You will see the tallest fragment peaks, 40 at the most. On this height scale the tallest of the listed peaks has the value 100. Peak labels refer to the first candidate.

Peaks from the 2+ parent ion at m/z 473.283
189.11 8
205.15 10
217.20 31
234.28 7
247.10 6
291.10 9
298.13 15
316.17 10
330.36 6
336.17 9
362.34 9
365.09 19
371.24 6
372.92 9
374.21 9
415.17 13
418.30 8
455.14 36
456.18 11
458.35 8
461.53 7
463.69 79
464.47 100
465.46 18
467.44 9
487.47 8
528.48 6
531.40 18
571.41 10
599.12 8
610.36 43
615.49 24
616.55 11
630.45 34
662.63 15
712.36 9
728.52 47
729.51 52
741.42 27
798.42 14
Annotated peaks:
| m/z | ion |
|---|---|
| 464.47 | precursor-18^2+ |
| 729.51 | y7 |
| 630.45 | y6 |
| 217.20 | b2 |
| 531.40 | y5 |
| 298.13 | b3-18 |
| 415.17 | b4 |
| 316.17 | b3 |
| 571.41 | a6 |
| 712.36 | b7 |
| 418.30 | y4 |
| 189.11 | a2 |
| 234.28 | y2 |
| 330.36 | y3-17 |
| 528.48 | b5 |
Best match: DTVVLAISK (99%)
Modified residues: none | Formula: C42H76N10O14 | Explained intensity: 42% | Backbone bonds with an ion: 5 of 8 | Protein's organism: Bacteroides thetaiotaomicron | Precursor neutral mass: 944.551 Da | Order taken from the database: D1-T2, A6-I7, S8-K9

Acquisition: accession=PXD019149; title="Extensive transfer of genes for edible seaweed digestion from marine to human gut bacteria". Species sampled: Bacteroides thetaiotaomicron. The sample: strain: 3731. The digest was prepared with trypsin. Fragment spectra were generated by CID and measured on LTQ Orbitrap Classic. MS2 resolution: low (0.5 m/z tolerance).